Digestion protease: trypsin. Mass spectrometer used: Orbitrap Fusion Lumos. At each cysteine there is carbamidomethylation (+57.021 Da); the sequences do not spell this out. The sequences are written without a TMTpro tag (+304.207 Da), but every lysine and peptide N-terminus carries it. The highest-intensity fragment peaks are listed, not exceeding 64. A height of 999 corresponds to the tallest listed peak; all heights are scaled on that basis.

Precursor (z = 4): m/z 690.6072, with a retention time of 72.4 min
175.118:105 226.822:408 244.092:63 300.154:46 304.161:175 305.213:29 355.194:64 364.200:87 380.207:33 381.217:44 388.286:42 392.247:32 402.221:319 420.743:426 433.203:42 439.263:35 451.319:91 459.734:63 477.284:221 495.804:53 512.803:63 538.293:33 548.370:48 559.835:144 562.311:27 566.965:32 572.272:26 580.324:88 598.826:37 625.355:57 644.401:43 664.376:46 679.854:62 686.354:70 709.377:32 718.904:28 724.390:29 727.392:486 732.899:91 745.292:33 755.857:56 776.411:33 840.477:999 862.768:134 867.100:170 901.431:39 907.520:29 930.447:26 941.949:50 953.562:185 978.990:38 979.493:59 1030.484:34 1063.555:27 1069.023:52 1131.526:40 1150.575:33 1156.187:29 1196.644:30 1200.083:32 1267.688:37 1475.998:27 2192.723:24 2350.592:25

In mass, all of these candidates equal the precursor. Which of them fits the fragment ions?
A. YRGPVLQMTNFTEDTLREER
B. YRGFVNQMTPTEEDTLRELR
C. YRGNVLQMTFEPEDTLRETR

Answer: A

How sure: confident, 99%
Labelled peaks: 402.221 [y6^2] | 304.161 [y2] | 559.835 [b7^2] | 175.118 [y1] | 732.899 [b10^2] | 686.354 [prec-NH3^4] | 459.734 [y7^2] | 979.493 [b14^2 13C] | 625.355 [b8^2] | 755.857 [y12^2] | 495.804 [b6^2] | 941.949 [y15^2] | 664.376 [b3-NH3] | 381.217 [b4-NH3^2] | 433.203 [y3] | 1131.526 [y9-NH3] | 901.431 [y7-NH3] | 978.990 [b14^2] | 439.263 [b5^2] | 1030.484 [y8-NH3] | 776.411 [b17^3] | 724.390 [b10-NH3^2] | 305.213 [whole tag] | 572.272 [y4-NH3]